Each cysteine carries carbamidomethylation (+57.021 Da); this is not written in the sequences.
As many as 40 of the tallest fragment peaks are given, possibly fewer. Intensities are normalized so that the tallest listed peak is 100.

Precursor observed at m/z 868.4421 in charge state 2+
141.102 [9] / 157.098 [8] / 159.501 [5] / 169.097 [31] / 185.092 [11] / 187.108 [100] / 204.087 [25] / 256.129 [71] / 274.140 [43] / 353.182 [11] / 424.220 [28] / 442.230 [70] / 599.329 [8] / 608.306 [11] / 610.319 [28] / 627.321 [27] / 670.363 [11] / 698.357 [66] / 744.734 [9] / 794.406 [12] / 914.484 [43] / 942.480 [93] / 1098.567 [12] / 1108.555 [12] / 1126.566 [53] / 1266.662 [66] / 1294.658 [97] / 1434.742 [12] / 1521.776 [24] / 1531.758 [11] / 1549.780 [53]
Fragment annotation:
y2	187.108
y3	274.140
y5	442.230
y7	610.319
y9	794.406
b6	627.321
b7	698.357
b9	942.480
b11	1126.566
b13	1294.658
b16	1549.780
y2-18	169.097
y3-18	256.129
y5-18	424.220
b11-18	1108.555
b16-18	1531.758
a6	599.329
a7	670.363
a9	914.484
a11	1098.567
a13	1266.662
a16	1521.776
int(PS-28)	157.098
int(PS)	185.092
int(PSPA)	353.182
Peptide call: REQAAAAPFPSPAPASPA (0.90)
PTMs: none | Monoisotopic mass: 1734.8689 Da | Bonds covered: 7 of 17 | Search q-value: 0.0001 | Species: Mus musculus | Stretches of unproven order: R1-A6, P8-F9, P10-S11, P12-A13, P14-A15, P17-A18

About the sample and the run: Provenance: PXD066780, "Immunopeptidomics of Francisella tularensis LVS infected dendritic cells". No enzymatic digestion preceded the measurement of these peptides. MS/MS acquired on Q Exactive.